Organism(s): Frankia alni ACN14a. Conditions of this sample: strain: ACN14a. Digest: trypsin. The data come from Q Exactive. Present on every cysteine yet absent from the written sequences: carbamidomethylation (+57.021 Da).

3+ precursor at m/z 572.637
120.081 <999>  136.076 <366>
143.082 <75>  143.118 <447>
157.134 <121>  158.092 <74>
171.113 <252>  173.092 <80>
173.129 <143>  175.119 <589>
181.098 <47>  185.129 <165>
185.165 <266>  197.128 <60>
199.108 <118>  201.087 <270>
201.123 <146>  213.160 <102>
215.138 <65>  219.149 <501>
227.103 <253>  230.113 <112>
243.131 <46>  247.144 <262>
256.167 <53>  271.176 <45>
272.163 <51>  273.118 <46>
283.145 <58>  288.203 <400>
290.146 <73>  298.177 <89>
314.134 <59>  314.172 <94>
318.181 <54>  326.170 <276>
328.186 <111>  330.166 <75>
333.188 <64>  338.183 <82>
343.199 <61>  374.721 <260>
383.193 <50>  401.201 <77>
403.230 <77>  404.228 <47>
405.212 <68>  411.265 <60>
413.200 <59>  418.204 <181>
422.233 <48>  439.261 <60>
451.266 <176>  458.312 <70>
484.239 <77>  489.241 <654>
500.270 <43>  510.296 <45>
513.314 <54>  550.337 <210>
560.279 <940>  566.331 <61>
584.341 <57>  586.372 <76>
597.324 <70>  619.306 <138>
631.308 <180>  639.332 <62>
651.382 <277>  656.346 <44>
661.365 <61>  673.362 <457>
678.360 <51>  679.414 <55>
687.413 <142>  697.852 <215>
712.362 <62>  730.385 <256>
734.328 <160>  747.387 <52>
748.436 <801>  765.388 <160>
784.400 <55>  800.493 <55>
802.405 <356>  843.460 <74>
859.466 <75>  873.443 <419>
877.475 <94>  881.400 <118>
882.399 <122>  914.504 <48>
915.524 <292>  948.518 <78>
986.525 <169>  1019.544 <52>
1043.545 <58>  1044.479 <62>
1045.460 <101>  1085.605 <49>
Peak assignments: 120.081 [imm. F], 143.082 [int(AA)], 143.118 [int(VA-CO)], 157.134 [int(LA-CO)], 158.092 [y1-NH3], 171.113 [int(VA)], 173.092 [int(AE-CO)], 175.119 [y1], 185.129 [int(LA)], 185.165 [int(VL-CO)], 199.108 [int(PE-CO)], 201.087 [int(AE)], 213.160 [int(VL)], 219.149 [a2], 227.103 [int(PE)], 247.144 [b2], 256.167 [int(LAA)], 273.118 [y2-NH3], 290.146 [y2], 314.134 [int(SPE)], 314.172 [int(LAE)], 318.181 [b3], 326.170 [int(PEV)], 405.212 [b4], 413.200 [int(SPEV)], 418.204 [y3], 489.241 [y4], 510.296 [int(PEVLA)], 560.279 [y5], 631.308 [b6], 639.332 [int(PEVLAE)], 656.346 [y12²⁺], 673.362 [y6], 712.362 [b7-H2O], 784.400 [y7-H2O], 802.405 [y7], 843.460 [b8], 873.443 [y8], 914.504 [b9], 986.525 [y9], 1043.545 [b10]
Top candidate: FVASPEVLAELAAQDR
How sure: 99%
Molecular formula: C76H122N20O25 | Bonds covered: 13 of 15 | From protein: Phosphoribosylformylglycinamidine synthase subunit PurQ (purQ, Q0RB41) | Protein positions: 155-170